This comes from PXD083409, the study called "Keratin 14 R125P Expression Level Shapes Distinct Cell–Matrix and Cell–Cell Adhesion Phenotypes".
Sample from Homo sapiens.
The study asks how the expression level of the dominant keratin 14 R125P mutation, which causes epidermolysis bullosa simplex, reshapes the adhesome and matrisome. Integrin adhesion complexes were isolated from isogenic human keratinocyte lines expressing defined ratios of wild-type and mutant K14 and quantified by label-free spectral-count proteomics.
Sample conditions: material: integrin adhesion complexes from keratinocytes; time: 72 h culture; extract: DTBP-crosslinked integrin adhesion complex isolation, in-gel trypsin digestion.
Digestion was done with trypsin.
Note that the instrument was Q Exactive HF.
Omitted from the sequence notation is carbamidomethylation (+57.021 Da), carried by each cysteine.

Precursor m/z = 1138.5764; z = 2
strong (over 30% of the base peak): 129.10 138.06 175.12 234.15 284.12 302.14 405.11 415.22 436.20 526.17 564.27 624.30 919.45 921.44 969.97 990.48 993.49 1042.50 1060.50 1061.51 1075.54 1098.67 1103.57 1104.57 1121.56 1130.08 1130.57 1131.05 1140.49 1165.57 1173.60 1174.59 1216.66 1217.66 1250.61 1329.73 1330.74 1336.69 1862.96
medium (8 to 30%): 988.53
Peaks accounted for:
y1-H2O: 129.10
y2: 234.15
b3-H2O: 284.12
b3: 302.14
internal CED: 405.11
b4: 415.22
y4: 436.20
y5: 564.27
y9: 919.45
y10: 990.48
b9-H2O: 1042.50
b9: 1060.50
b9 isotope: 1061.51
y11: 1103.57
y11 isotope: 1104.57
y12: 1216.66
y12 isotope: 1217.66
Ranking:
1. DSVICEDKLILAGNALQSDSK | 99%
Modified residues: only the fixed ones
Precursor error: +0.7 ppm
Intensity explained: 51%
Protein: Dystonin (DST, Q03001)
Location: 396-416
Protein's organism: Homo sapiens
Order not shown by the fragments: D1-V3, C5-L9, G13-L16, S18-D19, S20-K21